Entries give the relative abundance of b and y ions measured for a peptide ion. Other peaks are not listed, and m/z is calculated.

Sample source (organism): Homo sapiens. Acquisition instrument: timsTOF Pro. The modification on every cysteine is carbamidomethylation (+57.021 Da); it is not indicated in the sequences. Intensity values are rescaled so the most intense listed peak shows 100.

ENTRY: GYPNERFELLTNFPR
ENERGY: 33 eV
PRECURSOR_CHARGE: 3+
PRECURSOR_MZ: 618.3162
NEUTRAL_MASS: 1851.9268
m/z|相対強度 [%]|帰属
374.211|100.0|y6(2+)
533.283|62.2|y4
634.331|51.2|y5
711.380|55.5|y11(2+)
747.415|17.7|y6
768.402|70.1|y12(2+)
816.928|79.9|y13(2+)
1136.610|22.6|y9
1535.797|5.5|y12

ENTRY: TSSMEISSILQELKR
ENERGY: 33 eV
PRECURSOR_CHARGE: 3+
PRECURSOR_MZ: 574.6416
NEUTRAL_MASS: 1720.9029
m/z|相対強度 [%]|帰属
416.298|82.1|y3
537.319|78.9|y9(2+)
545.341|48.8|y4
673.399|100.0|y5
786.483|19.5|y6
899.567|62.6|y7
986.599|43.1|y8
1073.631|66.7|y9

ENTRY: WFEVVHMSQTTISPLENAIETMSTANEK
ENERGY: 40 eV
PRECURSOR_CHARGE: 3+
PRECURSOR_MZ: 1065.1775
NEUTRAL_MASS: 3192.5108
m/z|相対強度 [%]|帰属
138.581|7.8|y2(2+)
276.155|39.1|y2
461.235|67.8|y4
465.221|53.0|b7(2+)
562.283|53.0|y5
649.315|79.2|y6
654.809|98.2|y12(2+)
661.334|37.4|b5
730.356|84.3|b12(2+)
773.872|49.6|b13(2+)
780.356|20.9|y7
824.398|66.9|y15(2+)
867.914|53.0|y16(2+)
881.403|65.2|y8
929.434|29.6|b7
943.461|81.7|b16(2+)
1010.446|51.3|y9
1016.466|95.7|b8
1025.504|41.7|y19(2+)
1036.001|78.3|b18(2+)
1092.543|61.7|b19(2+)
1123.530|41.7|y10
1144.524|34.8|b9
1157.065|58.3|b20(2+)
1194.567|60.9|y11
1207.589|100.0|b21(2+)
1273.109|78.3|b22(2+)
1308.610|20.0|y12

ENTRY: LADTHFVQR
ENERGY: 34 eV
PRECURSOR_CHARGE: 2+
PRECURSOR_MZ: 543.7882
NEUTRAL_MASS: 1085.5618
m/z|相対強度 [%]|帰属
300.155|95.2|b3
303.178|67.9|y2
549.314|100.0|y4
686.373|46.7|y5
784.399|46.1|b7
787.421|49.7|y6
902.448|38.8|y7
973.485|15.8|y8